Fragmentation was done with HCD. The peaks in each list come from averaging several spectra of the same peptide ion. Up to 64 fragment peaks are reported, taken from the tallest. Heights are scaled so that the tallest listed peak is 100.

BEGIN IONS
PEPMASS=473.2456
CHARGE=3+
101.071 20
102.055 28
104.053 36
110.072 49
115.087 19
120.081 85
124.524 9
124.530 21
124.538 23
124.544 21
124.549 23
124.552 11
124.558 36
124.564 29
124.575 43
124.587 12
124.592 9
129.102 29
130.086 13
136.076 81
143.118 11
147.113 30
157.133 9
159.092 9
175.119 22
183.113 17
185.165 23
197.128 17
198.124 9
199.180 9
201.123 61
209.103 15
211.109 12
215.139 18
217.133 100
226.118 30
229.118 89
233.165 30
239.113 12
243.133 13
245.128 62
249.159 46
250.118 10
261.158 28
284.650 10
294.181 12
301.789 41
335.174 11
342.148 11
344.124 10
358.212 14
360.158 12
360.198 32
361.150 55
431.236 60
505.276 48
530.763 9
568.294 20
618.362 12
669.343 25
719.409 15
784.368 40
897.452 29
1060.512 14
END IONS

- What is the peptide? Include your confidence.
  1. PFLYLDTHAGAGR [secure]

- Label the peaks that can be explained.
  {"a2": 217.13, "immonium F": 120.08, "immonium Y": 136.08, "b2": 245.13, "y5": 431.24, "immonium H": 110.07, "y8": 784.37, "y4": 360.20, "y9": 897.45, "y7": 669.34, "y1": 175.12, "y6": 568.29, "y10": 1060.51, "b3": 358.21, "y7^2": 335.17, "y6^2": 284.65, "y10^2": 530.76}

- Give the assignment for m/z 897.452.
  At m/z 897.452: y9, corresponding to the last 9 residues (LDTHAGAGR), charge 1+.